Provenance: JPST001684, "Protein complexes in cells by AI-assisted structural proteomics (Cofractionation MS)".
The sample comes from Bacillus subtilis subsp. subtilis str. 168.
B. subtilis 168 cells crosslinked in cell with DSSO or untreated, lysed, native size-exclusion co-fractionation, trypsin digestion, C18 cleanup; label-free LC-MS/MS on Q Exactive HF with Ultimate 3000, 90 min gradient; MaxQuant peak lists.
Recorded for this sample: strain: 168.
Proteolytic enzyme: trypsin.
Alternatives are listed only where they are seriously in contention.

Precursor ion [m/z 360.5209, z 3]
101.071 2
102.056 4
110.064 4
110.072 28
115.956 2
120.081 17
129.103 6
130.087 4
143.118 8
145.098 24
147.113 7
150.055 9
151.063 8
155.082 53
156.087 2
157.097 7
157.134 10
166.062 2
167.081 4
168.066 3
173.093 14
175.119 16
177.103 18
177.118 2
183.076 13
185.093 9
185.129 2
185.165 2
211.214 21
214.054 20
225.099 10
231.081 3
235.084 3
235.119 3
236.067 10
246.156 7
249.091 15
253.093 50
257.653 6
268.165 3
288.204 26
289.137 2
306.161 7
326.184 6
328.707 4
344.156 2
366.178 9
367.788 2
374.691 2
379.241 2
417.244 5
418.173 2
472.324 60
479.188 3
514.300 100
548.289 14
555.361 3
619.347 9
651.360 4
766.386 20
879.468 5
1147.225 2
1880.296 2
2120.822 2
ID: EAIDHPEIR 99%
Modifications: none | Theoretical neutral mass: 1078.5407 Da | Precursor mass error: +0.1 ppm | Matched intensity: 36% | Protein match: Mannitol-1-phosphate 5-dehydrogenase (mtlD, P42957) | Species: Bacillus subtilis | Order taken from the database: E1-A2
Peak assignments: 102.056 [a1], 110.072 [H immonium], 173.093 [a2], 175.119 [y1], 183.076 [b2-H2O], 257.653 [y4++], 288.204 [y2], 326.184 [y5++], 366.178 [int. IDH], 374.691 [y6-H2O++], 417.244 [y3], 479.188 [int. DHPE], 514.300 [y4], 651.360 [y5], 766.386 [y6], 879.468 [y7]